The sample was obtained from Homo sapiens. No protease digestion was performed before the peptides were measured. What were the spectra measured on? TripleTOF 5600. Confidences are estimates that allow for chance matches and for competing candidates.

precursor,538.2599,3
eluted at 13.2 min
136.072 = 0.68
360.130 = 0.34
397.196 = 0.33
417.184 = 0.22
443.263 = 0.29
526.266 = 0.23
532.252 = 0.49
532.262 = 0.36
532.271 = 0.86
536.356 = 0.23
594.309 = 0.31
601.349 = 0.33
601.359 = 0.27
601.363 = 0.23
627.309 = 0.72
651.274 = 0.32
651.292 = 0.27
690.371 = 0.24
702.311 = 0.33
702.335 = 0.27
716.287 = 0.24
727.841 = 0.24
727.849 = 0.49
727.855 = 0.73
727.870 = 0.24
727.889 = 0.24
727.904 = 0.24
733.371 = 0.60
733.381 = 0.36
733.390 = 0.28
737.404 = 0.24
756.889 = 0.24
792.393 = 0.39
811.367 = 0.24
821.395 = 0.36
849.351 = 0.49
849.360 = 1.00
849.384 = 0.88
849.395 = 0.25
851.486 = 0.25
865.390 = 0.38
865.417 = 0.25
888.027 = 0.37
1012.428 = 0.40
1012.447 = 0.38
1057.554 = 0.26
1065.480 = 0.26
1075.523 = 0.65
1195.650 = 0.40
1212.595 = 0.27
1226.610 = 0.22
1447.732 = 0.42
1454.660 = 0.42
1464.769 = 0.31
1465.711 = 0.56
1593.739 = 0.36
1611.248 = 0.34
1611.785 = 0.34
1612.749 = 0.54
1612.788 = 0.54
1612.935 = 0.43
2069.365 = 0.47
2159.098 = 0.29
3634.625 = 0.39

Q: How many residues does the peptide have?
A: 15 residues in total.

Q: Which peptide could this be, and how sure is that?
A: GTGGKSIYGERFPDE (very high, 99%)

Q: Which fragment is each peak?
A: {"360.130": "y3", "849.384": "y7", "1012.428": "y8", "1212.595": "y10", "1454.660": "y13", "727.849": "y13^2", "601.349": "b7", "821.395": "b9", "627.309": "b12^2", "1465.711": "b14", "733.371": "b14^2", "1447.732": "b14-18", "532.252": "p-18^3", "1612.749": "p"}

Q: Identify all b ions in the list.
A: b7, b9, b12 and b14.

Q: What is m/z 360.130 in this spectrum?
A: What appears at m/z 360.130 is y3, namely the last 3 residues (PDE), charge 1+.